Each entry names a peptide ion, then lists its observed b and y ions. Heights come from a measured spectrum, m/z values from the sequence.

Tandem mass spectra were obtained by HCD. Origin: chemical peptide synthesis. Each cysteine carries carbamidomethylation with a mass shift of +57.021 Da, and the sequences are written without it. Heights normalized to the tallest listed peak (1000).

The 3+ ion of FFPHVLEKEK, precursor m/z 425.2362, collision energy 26
mass_to_charge:882.504, height:40, annotation:y7
mass_to_charge:745.445, height:200, annotation:y6
mass_to_charge:646.377, height:130, annotation:y5
mass_to_charge:563.816, height:120, annotation:y9++
mass_to_charge:533.293, height:40, annotation:y4
mass_to_charge:529.256, height:20, annotation:b4
mass_to_charge:490.282, height:1000, annotation:y8++
mass_to_charge:441.756, height:330, annotation:y7++
mass_to_charge:404.250, height:30, annotation:y3
mass_to_charge:373.226, height:10, annotation:y6++
mass_to_charge:295.144, height:70, annotation:b2
mass_to_charge:276.155, height:20, annotation:y2
mass_to_charge:267.150, height:500, annotation:y4++
mass_to_charge:265.132, height:10, annotation:b4++
mass_to_charge:147.113, height:40, annotation:y1

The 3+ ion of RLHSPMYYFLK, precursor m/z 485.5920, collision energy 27
mass_to_charge:1195.572, height:60, annotation:b9
mass_to_charge:1048.517, height:130, annotation:y8
mass_to_charge:961.485, height:440, annotation:y7
mass_to_charge:885.440, height:90, annotation:b7
mass_to_charge:864.432, height:320, annotation:y6
mass_to_charge:733.392, height:570, annotation:y5
mass_to_charge:722.377, height:130, annotation:b6
mass_to_charge:598.289, height:60, annotation:b9++
mass_to_charge:570.329, height:200, annotation:y4
mass_to_charge:524.755, height:470, annotation:b8++
mass_to_charge:494.283, height:620, annotation:b4
mass_to_charge:481.246, height:1000, annotation:y7++
mass_to_charge:443.224, height:280, annotation:b7++
mass_to_charge:407.251, height:570, annotation:b3
mass_to_charge:367.200, height:40, annotation:y5++
mass_to_charge:361.692, height:160, annotation:b6++
mass_to_charge:296.172, height:180, annotation:b5++
mass_to_charge:270.192, height:70, annotation:b2
mass_to_charge:260.197, height:170, annotation:y2
mass_to_charge:247.645, height:430, annotation:b4++
mass_to_charge:204.129, height:300, annotation:b3++
mass_to_charge:147.113, height:360, annotation:y1

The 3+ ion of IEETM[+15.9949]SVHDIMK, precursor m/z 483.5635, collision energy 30
mass_to_charge:1077.507, height:160, annotation:y9
mass_to_charge:1058.446, height:110, annotation:b9
mass_to_charge:976.459, height:290, annotation:y8
mass_to_charge:829.424, height:770, annotation:y7
mass_to_charge:742.392, height:250, annotation:y6
mass_to_charge:668.300, height:660, annotation:y11++
mass_to_charge:643.323, height:830, annotation:y5
mass_to_charge:603.778, height:480, annotation:y10++
mass_to_charge:586.269, height:40, annotation:b10++
mass_to_charge:539.257, height:810, annotation:y9++
mass_to_charge:506.264, height:460, annotation:y4
mass_to_charge:488.733, height:460, annotation:y8++
mass_to_charge:415.215, height:50, annotation:y7++
mass_to_charge:391.237, height:300, annotation:y3
mass_to_charge:322.165, height:60, annotation:y5++
mass_to_charge:278.153, height:530, annotation:y2
mass_to_charge:243.134, height:900, annotation:b2
mass_to_charge:147.113, height:1000, annotation:y1

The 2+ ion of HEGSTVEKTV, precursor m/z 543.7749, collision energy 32
mass_to_charge:949.484, height:120, annotation:y9
mass_to_charge:868.416, height:540, annotation:b8
mass_to_charge:820.441, height:170, annotation:y8
mass_to_charge:740.321, height:1000, annotation:b7
mass_to_charge:676.388, height:20, annotation:y6
mass_to_charge:611.278, height:520, annotation:b6
mass_to_charge:512.210, height:180, annotation:b5
mass_to_charge:485.235, height:680, annotation:b9++
mass_to_charge:434.712, height:40, annotation:b8++
mass_to_charge:411.162, height:60, annotation:b4
mass_to_charge:347.229, height:220, annotation:y3
mass_to_charge:324.130, height:60, annotation:b3
mass_to_charge:267.109, height:700, annotation:b2
mass_to_charge:219.134, height:510, annotation:y2
mass_to_charge:118.086, height:40, annotation:y1
mass_to_charge:110.071, height:600, annotation:imm(H)

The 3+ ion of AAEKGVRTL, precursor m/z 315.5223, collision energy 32
mass_to_charge:802.478, height:30, annotation:y7
mass_to_charge:673.436, height:310, annotation:y6
mass_to_charge:545.341, height:1000, annotation:y5
mass_to_charge:488.319, height:80, annotation:y4
mass_to_charge:437.261, height:10, annotation:y8++
mass_to_charge:389.251, height:80, annotation:y3
mass_to_charge:337.221, height:60, annotation:y6++
mass_to_charge:233.150, height:30, annotation:y2
mass_to_charge:143.081, height:30, annotation:b2
mass_to_charge:132.102, height:20, annotation:y1

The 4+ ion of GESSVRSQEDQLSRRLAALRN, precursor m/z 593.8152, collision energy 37
mass_to_charge:1075.465, height:422, annotation:b10
mass_to_charge:960.438, height:111, annotation:b9
mass_to_charge:729.396, height:355, annotation:y19+++
mass_to_charge:700.386, height:311, annotation:y18+++
mass_to_charge:695.366, height:200, annotation:b19+++
mass_to_charge:671.375, height:244, annotation:y17+++
mass_to_charge:657.404, height:111, annotation:y6
mass_to_charge:649.394, height:111, annotation:y11++
mass_to_charge:638.352, height:44, annotation:y16+++
mass_to_charge:586.319, height:178, annotation:y15+++
mass_to_charge:572.619, height:67, annotation:b15+++
mass_to_charge:557.308, height:67, annotation:y14+++
mass_to_charge:544.320, height:67, annotation:y5
mass_to_charge:473.283, height:67, annotation:y4
mass_to_charge:471.608, height:200, annotation:y12+++
mass_to_charge:433.265, height:1000, annotation:y11+++
mass_to_charge:274.103, height:89, annotation:b3
mass_to_charge:187.071, height:689, annotation:b2
mass_to_charge:133.061, height:533, annotation:y1

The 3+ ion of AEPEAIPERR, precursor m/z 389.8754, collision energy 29
mass_to_charge:870.479, height:10, annotation:y7
mass_to_charge:741.437, height:40, annotation:y6
mass_to_charge:557.315, height:170, annotation:y4
mass_to_charge:484.270, height:1000, annotation:y8++
mass_to_charge:435.743, height:440, annotation:y7++
mass_to_charge:371.222, height:300, annotation:y6++
mass_to_charge:335.703, height:30, annotation:y5++
mass_to_charge:331.220, height:100, annotation:y2
mass_to_charge:298.140, height:200, annotation:b3
mass_to_charge:279.161, height:140, annotation:y4++
mass_to_charge:201.087, height:200, annotation:b2
mass_to_charge:175.119, height:150, annotation:y1
mass_to_charge:166.114, height:60, annotation:y2++

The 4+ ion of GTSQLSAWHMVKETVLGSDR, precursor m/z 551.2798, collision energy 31
mass_to_charge:1234.646, height:50, annotation:y11
mass_to_charge:1103.605, height:70, annotation:y10
mass_to_charge:1004.537, height:100, annotation:y9
mass_to_charge:914.972, height:280, annotation:y16++
mass_to_charge:876.442, height:160, annotation:y8
mass_to_charge:858.430, height:330, annotation:y15++
mass_to_charge:814.914, height:140, annotation:y14++
mass_to_charge:779.396, height:110, annotation:y13++
mass_to_charge:747.400, height:230, annotation:y7
mass_to_charge:686.356, height:260, annotation:y12++
mass_to_charge:682.014, height:60, annotation:y18+++
mass_to_charge:646.352, height:240, annotation:y6
mass_to_charge:617.827, height:100, annotation:y11++
mass_to_charge:610.317, height:190, annotation:y16+++
mass_to_charge:572.623, height:190, annotation:y15+++
mass_to_charge:552.306, height:320, annotation:y10++
mass_to_charge:547.283, height:1000, annotation:y5
mass_to_charge:543.612, height:20, annotation:y14+++
mass_to_charge:519.933, height:20, annotation:y13+++
mass_to_charge:502.772, height:80, annotation:y9++
mass_to_charge:487.251, height:50, annotation:b5
mass_to_charge:457.906, height:20, annotation:y12+++
mass_to_charge:434.199, height:970, annotation:y4
mass_to_charge:377.178, height:100, annotation:y3
mass_to_charge:374.167, height:20, annotation:b4
mass_to_charge:274.145, height:80, annotation:y5++
mass_to_charge:175.119, height:200, annotation:y1
mass_to_charge:159.076, height:250, annotation:b2

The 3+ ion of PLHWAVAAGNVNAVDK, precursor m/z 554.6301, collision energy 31
mass_to_charge:1017.526, height:170, annotation:b10
mass_to_charge:958.495, height:290, annotation:y10
mass_to_charge:903.484, height:140, annotation:b9
mass_to_charge:887.458, height:470, annotation:y9
mass_to_charge:846.462, height:160, annotation:b8
mass_to_charge:816.421, height:900, annotation:y8
mass_to_charge:775.425, height:670, annotation:b7
mass_to_charge:759.400, height:370, annotation:y7
mass_to_charge:726.373, height:50, annotation:y14++
mass_to_charge:704.388, height:680, annotation:b6
mass_to_charge:645.357, height:430, annotation:y6
mass_to_charge:605.319, height:950, annotation:b5
mass_to_charge:558.801, height:50, annotation:b11++
mass_to_charge:546.288, height:1000, annotation:y5
mass_to_charge:534.282, height:250, annotation:b4
mass_to_charge:509.267, height:130, annotation:b10++
mass_to_charge:452.245, height:40, annotation:b9++
mass_to_charge:444.233, height:50, annotation:y9++
mass_to_charge:432.245, height:320, annotation:y4
mass_to_charge:423.735, height:80, annotation:b8++
mass_to_charge:388.216, height:400, annotation:b7++
mass_to_charge:380.203, height:40, annotation:y7++
mass_to_charge:361.208, height:220, annotation:y3
mass_to_charge:352.698, height:460, annotation:b6++
mass_to_charge:348.203, height:220, annotation:b3
mass_to_charge:323.182, height:40, annotation:y6++
mass_to_charge:303.163, height:660, annotation:b5++
mass_to_charge:267.645, height:150, annotation:b4++
mass_to_charge:262.140, height:420, annotation:y2
mass_to_charge:211.144, height:60, annotation:b2
mass_to_charge:147.113, height:480, annotation:y1

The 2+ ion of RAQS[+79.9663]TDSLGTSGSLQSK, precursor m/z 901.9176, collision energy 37
mass_to_charge:1064.558, height:190, annotation:y11
mass_to_charge:996.415, height:140, annotation:b9
mass_to_charge:977.526, height:150, annotation:y10
mass_to_charge:939.393, height:160, annotation:b8
mass_to_charge:864.442, height:260, annotation:y9
mass_to_charge:739.277, height:230, annotation:b6
mass_to_charge:706.373, height:290, annotation:y7
mass_to_charge:619.341, height:310, annotation:y6
mass_to_charge:562.320, height:150, annotation:y5
mass_to_charge:475.287, height:270, annotation:y4
mass_to_charge:362.203, height:550, annotation:y3
mass_to_charge:356.204, height:280, annotation:b3
mass_to_charge:234.145, height:1000, annotation:y2
mass_to_charge:228.146, height:100, annotation:b2
mass_to_charge:147.113, height:320, annotation:y1